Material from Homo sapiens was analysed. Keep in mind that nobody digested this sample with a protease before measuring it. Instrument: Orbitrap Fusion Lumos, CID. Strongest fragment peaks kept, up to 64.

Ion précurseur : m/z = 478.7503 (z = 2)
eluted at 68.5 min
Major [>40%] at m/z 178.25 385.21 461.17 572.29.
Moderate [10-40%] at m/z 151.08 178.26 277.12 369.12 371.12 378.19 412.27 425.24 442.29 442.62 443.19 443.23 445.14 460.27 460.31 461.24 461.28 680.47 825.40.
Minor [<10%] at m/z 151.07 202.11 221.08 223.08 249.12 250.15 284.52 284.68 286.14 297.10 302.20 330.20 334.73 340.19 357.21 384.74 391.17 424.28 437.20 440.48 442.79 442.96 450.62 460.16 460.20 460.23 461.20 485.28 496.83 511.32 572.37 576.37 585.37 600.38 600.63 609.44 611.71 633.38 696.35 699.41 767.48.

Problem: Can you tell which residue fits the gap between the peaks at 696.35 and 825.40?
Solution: The residue mass of glutamate (E) is 129.04, which matches the gap of 129.05.

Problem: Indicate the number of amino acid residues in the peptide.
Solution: Peptide length = 9 residues.

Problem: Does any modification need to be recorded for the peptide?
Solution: None.

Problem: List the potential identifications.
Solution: GVEVPDVEL
Confidence: good

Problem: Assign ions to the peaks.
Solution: y5 = 572.29, b3 = 286.14, b4 = 385.21, b7 = 696.35, b8 = 825.40, a4 = 357.21, internal VEVP = 425.24

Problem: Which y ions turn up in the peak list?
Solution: y5.

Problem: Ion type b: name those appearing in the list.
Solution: b3, b4, b7 and b8.

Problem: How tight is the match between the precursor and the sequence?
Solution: The calculated m/z equals 478.7504; accordingly, the error equals -0.2 ppm.

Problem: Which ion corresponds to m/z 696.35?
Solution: At m/z 696.35: b7, corresponding to the first 7 residues (GVEVPDV), charge 1+.